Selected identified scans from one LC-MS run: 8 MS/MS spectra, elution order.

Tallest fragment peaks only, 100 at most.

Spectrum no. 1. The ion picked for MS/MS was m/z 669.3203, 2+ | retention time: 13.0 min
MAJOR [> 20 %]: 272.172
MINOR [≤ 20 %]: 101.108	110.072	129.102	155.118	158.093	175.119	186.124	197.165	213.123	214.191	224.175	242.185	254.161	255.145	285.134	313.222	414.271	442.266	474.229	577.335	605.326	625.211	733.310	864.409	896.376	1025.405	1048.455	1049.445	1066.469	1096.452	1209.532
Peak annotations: [(175.119, "y1+ +R"), (272.172, "y2+ +P"), (474.229, "y4+ +SD"), (733.310, "y7+ +GSD"), (896.376, "y8+ +Y"), (1025.405, "y9+ +E"), (1096.452, "y10+ +A"), (1209.532, "y11+ +I"), (242.185, "b2+ +KI"), (313.222, "b3+ +A"), (442.266, "b4+ +E"), (605.326, "b5+ +Y"), (864.409, "b8+ +GSD"), (1066.469, "b10+ +SD"), (158.093, "y1-NH3+"), (254.161, "y2-H2O+"), (255.145, "y2-NH3+"), (224.175, "b2-H2O+"), (1048.455, "b10-H2O+"), (1049.445, "b10-NH3+"), (101.108, "a1+"), (214.191, "a2+"), (414.271, "a4+"), (577.335, "a5+")]
Possible peptides: {"KIAEYGSDSDPR": 0.99}
Formula: C56H88N16O22

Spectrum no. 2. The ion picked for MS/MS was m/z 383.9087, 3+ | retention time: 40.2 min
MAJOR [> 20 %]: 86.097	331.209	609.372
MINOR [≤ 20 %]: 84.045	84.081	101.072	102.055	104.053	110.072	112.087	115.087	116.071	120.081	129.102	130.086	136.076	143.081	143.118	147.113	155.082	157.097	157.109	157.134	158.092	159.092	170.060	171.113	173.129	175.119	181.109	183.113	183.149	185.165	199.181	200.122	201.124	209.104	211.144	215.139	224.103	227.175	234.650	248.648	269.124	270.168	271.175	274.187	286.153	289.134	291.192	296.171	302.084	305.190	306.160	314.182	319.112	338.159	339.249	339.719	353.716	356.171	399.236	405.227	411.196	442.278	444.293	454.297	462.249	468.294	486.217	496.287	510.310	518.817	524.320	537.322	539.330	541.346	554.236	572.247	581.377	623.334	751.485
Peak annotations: [(175.119, "y1+ +R"), (274.187, "y2+ +V"), (331.209, "y3+ +G"), (444.293, "y4+ +L"), (541.346, "y5+ +P"), (271.175, "y5++"), (751.485, "y7+ +PL"), (454.297, "y8++ +R"), (518.817, "y9++ +E"), (399.236, "b3+ +IER"), (200.122, "b3++"), (496.287, "b4+ +P"), (248.648, "b4++"), (609.372, "b5+ +L"), (305.190, "b5++"), (353.716, "b6++ +P"), (157.109, "y1-H2O+"), (158.092, "y1-NH3+"), (314.182, "y3-NH3+"), (524.320, "y5-NH3+"), (215.139, "a2+"), (468.294, "a4+"), (581.377, "a5+"), (129.102, "int(GV-CO)"), (143.118, "int(LG-CO)"), (157.097, "int(GV)"), (171.113, "int(LG)"), (183.149, "int(PL-CO)"), (211.144, "int(PL)"), (286.153, "int(ER)"), (84.045, "immonium E-H2O"), (86.097, "immonium L/I"), (102.055, "immonium E"), (112.087, "immonium R-NH3")]
Possible peptides: {"IERPLPLGVR": 0.99}
Formula: C52H92N16O13
Further peaks fit a co-eluting peptide: HAFESLGVMR, charge 3, m/z 382.86; its peaks: b2+ 209.104, y2+ 306.160, b3+ 356.171, y3+ 405.227, y4+ 462.249, b5+ 572.247

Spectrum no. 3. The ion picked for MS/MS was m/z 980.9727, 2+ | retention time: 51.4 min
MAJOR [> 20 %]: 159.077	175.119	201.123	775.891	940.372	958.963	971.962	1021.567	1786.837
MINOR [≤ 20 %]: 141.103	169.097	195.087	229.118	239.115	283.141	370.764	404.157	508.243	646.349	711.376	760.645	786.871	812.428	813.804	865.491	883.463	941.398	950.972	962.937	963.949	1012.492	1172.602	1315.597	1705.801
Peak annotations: [(175.119, "y1+ +R"), (646.349, "y6+"), (1021.567, "y9+ +YLV"), (711.376, "y12++ +ERD"), (775.891, "y13++ +E"), (239.115, "b2+ +TH"), (940.372, "b8+"), (1315.597, "b11+ +YLV"), (786.871, "b14++ +SLG"), (1786.837, "b16+ +VD"), (1705.801, "y15-NH3+"), (971.962, "prec-H2O++"), (195.087, "int(HG)"), (201.123, "int(SL)")]
Possible peptides: {"THGDEERDYLVSLGVDR": 0.90}
Formula: C82H129N25O31

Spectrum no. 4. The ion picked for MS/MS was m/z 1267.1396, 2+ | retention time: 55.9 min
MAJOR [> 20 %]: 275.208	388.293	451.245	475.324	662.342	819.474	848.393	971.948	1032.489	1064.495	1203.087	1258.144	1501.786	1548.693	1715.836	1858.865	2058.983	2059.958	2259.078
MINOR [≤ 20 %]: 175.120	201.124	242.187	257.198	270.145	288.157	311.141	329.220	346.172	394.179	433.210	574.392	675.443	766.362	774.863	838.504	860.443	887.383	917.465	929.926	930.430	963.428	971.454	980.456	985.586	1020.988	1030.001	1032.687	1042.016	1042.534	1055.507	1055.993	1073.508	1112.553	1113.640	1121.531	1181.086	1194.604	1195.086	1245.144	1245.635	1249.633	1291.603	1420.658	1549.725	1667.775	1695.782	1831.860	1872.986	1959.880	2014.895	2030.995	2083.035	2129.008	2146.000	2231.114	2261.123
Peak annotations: [(275.208, "y2+ +KK"), (388.293, "y3+ +I"), (475.324, "y4+ +S"), (574.392, "y5+ +V"), (675.443, "y6+ +T"), (838.504, "y7+ +Y"), (985.586, "y8+ +F"), (1113.640, "y9+ +Q"), (1501.786, "y13+"), (2083.035, "y19+"), (1042.016, "y19++"), (451.245, "b3+ +FFR"), (662.342, "b5+ +PN"), (860.443, "b7+ +PT"), (917.465, "b8+ +G"), (1032.489, "b9+ +D"), (1291.603, "b12+ +GTT"), (1420.658, "b13+ +E"), (1548.693, "b14+ +Q"), (774.863, "b14++"), (1695.782, "b15+ +F"), (848.393, "b15++"), (1858.865, "b16+ +Y"), (929.926, "b16++"), (1959.880, "b17+ +T"), (980.456, "b17++"), (2058.983, "b18+ +V"), (1030.001, "b18++"), (2146.000, "b19+ +S"), (1073.508, "b19++"), (2259.078, "b20+ +I"), (257.198, "y2-H2O+"), (971.454, "b17-H2O++"), (971.948, "b17-NH3++"), (1020.988, "b18-H2O++"), (1064.495, "b19-H2O++"), (1121.531, "b20-NH3++"), (1667.775, "a15+"), (1258.144, "prec-H2O++"), (201.124, "int(TV)"), (242.187, "int(IK)"), (270.145, "int(TVS-H2O)"), (288.157, "int(TVS)"), (311.141, "int(FY)"), (329.220, "int(SIK)"), (930.430, "b16++ isotope")]
Possible peptides: {"FFRPNPTGDGTTEQFYTVSIKK": 0.99}
Formula: C116H173N29O35

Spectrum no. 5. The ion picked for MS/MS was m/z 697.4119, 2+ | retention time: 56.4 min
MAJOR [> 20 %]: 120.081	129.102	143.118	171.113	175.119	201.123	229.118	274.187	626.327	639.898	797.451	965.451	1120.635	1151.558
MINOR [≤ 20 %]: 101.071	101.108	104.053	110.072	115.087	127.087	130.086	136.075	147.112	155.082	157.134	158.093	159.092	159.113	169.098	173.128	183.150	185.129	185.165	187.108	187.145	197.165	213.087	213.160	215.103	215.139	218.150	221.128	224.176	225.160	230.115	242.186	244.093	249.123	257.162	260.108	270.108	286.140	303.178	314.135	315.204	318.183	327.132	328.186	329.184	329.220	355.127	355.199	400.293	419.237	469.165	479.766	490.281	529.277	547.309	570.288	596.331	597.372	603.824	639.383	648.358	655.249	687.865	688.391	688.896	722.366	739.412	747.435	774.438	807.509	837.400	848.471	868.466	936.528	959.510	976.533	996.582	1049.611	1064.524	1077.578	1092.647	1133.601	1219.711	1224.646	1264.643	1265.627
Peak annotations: [(175.119, "y1+ +R"), (274.187, "y2+ +V"), (797.451, "y7+"), (639.898, "y11++"), (229.118, "b2+ +DL"), (328.186, "b3+ +V"), (597.372, "b5+ +IR"), (807.509, "b7+ +PL"), (1120.635, "b10+ +PSE"), (1219.711, "b11+ +V"), (158.093, "y1-NH3+"), (257.162, "y2-NH3+"), (570.288, "y5-NH3+"), (936.528, "y8-NH3+"), (1049.611, "y9-NH3+"), (201.123, "a2+"), (1092.647, "a10+"), (688.896, "prec-NH3++"), (314.135, "int(PSE)")]
Possible peptides: {"DLVIRPLPSEVR": 0.99}
Formula: C62H108N18O18

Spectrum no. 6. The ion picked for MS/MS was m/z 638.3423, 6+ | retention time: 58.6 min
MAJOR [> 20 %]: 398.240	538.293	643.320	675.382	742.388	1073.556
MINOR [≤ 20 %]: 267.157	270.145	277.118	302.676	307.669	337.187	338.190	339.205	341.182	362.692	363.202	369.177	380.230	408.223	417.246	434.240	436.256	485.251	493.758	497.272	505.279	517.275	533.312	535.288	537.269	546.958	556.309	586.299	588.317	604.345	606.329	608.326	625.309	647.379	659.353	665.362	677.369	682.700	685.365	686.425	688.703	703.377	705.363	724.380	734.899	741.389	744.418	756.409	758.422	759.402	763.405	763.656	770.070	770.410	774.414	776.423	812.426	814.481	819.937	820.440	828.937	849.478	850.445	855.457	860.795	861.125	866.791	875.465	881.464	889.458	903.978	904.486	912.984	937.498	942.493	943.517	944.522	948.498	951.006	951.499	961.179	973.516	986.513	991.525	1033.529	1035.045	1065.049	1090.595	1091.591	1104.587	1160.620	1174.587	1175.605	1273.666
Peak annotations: [(485.251, "y3+ +FYR"), (586.299, "y4+ +T"), (643.320, "y5+ +G"), (742.388, "y6+ +V"), (889.458, "y7+ +F"), (986.513, "y8+ +P"), (493.758, "y8++"), (537.269, "y9++ +S"), (1174.587, "y10+ +T"), (1273.666, "y11+ +V"), (881.464, "y24+++"), (937.498, "y26+++ +PA"), (961.179, "y27+++ +A"), (339.205, "b4+"), (436.256, "b5+ +P"), (533.312, "b6+ +P"), (604.345, "b7+ +A"), (675.382, "b8+ +A"), (776.423, "b9+ +T"), (944.522, "b11+ +PA"), (625.309, "y5-H2O+"), (724.380, "y6-H2O+"), (362.692, "y6-H2O++"), (1065.049, "y19-NH3++"), (758.422, "b9-H2O+"), (270.145, "int(ATP)"), (337.187, "int(AAPP)"), (341.182, "int(PAAT)"), (363.202, "int(APPP)"), (369.177, "int(PAAE)"), (408.223, "int(PAAPA)"), (434.240, "int(PPPAA)"), (497.272, "int(PAAEK)"), (505.279, "int(PAAPAP)"), (535.288, "int(PPPAAT)")]
Possible peptides: {"VAAPPPAATPAAPAPAAEKPVEKPGHQVTSPFVGTFYR": 0.90}
Formula: C177H270N46O49

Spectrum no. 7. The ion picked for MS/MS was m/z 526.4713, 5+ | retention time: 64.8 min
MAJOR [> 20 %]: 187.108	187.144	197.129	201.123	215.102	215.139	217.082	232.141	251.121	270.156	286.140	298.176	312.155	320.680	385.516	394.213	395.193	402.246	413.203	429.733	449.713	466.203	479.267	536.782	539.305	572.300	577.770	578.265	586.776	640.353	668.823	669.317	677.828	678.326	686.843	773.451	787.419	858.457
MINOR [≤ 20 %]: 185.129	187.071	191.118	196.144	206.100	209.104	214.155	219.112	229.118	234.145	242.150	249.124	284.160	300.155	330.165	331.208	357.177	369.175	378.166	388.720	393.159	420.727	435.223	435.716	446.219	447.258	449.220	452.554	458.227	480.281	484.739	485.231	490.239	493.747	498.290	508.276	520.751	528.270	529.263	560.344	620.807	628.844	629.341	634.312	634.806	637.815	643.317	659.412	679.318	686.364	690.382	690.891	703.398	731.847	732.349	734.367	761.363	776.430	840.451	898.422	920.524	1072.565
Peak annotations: [(232.141, "y2+ +GR"), (331.208, "y3+ +V"), (402.246, "y4+ +A"), (539.305, "y5+ +H"), (270.156, "y5++"), (640.353, "y6+ +T"), (320.680, "y6++"), (787.419, "y7+ +F"), (394.213, "y7++"), (858.457, "y8+ +A"), (429.733, "y8++"), (479.267, "y9++ +V"), (536.782, "y10++ +D"), (572.300, "y11++ +A"), (628.844, "y12++ +L"), (242.150, "b2+ +QL"), (458.227, "b9++"), (493.747, "b10++ +A"), (529.263, "b11++ +A"), (586.776, "b12++ +D"), (643.317, "b13++ +L"), (840.451, "y8-H2O+"), (420.727, "y8-H2O++"), (528.270, "y10-NH3++"), (490.239, "b5-NH3+"), (761.363, "b8-NH3+"), (898.422, "b9-NH3+"), (449.220, "b9-H2O++"), (449.713, "b9-NH3++"), (484.739, "b10-H2O++"), (485.231, "b10-NH3++"), (520.751, "b11-NH3++"), (577.770, "b12-H2O++"), (578.265, "b12-NH3++"), (634.312, "b13-H2O++"), (634.806, "b13-NH3++"), (677.828, "b14-H2O++"), (678.326, "b14-NH3++"), (734.367, "b15-H2O++"), (214.155, "a2+"), (185.129, "int(LA)"), (187.071, "int(AD)"), (187.108, "int(DV-CO)"), (191.118, "int(AF-CO)"), (201.123, "int(LS)"), (209.104, "int(HA)"), (215.102, "int(DV)"), (219.112, "int(AF)"), (229.118, "int(DL)"), (249.124, "int(FT)"), (286.140, "int(ADV)"), (300.155, "int(ADL)"), (357.177, "int(ADVA)"), (629.341, "y12++ isotope")]
Possible peptides: {"QLAGHAEAHAADLSLADVAFTHAVGR": 0.99}
Formula: C114H178N36O36

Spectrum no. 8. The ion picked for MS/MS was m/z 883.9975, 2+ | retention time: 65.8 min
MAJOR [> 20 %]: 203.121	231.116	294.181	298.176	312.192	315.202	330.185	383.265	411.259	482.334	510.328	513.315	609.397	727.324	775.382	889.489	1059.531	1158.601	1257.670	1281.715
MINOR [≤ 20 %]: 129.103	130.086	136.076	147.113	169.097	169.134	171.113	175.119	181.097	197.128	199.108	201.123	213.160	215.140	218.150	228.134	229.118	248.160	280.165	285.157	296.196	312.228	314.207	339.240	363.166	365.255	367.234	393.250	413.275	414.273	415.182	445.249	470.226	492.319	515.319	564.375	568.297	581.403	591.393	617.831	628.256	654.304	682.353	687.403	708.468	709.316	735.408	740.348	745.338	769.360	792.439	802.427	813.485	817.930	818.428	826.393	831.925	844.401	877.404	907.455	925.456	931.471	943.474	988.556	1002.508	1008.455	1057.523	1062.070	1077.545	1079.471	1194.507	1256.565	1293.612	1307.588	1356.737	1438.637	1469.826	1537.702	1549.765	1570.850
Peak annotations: [(147.113, "y1+ +K"), (218.150, "y2+ +A"), (315.202, "y3+ +P"), (414.273, "y4+ +V"), (515.319, "y5+ +T"), (687.403, "y7+ +TA"), (802.427, "y8+ +D"), (931.471, "y9+ +E"), (1002.508, "y10+ +A"), (1059.531, "y11+ +G"), (1158.601, "y12+ +V"), (1257.670, "y13+ +V"), (1356.737, "y14+ +V"), (1469.826, "y15+ +L"), (735.408, "y15++"), (197.128, "b2+ +VP"), (298.176, "b3+ +T"), (411.259, "b4+ +L"), (510.328, "b5+ +V"), (609.397, "b6+ +V"), (708.468, "b7+ +V"), (129.103, "y1-H2O+"), (130.086, "y1-NH3+"), (201.123, "y2-NH3+"), (280.165, "b3-H2O+"), (393.250, "b4-H2O+"), (492.319, "b5-H2O+"), (169.134, "a2+"), (383.265, "a4+"), (482.334, "a5+"), (581.403, "a6+"), (169.097, "int(PA)"), (171.113, "int(PT-CO)"), (181.097, "int(PT-H2O)"), (199.108, "int(PT)"), (213.160, "int(LV)"), (215.140, "int(TL)"), (228.134, "int(VGA)"), (294.181, "int(PTL-H2O)"), (296.196, "int(TLV-H2O)"), (312.192, "int(PTL)"), (312.228, "int(LVV)"), (314.207, "int(TLV)"), (413.275, "int(TLVV)")]
Possible peptides: {"VPTLVVVGAEDTATVPAK": 0.99}
Formula: C79H135N19O26

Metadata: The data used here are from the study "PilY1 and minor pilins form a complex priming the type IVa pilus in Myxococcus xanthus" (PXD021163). Source organism: Myxococcus xanthus DK 1622. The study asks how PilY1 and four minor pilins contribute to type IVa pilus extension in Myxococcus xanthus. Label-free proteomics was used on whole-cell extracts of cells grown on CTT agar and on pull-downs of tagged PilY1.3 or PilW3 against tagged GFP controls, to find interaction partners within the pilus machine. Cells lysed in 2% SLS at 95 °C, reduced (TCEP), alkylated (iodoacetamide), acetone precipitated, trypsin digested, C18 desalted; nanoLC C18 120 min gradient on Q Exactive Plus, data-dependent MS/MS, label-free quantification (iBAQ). The sample: strain: DK1622 derivative. Enzyme: trypsin.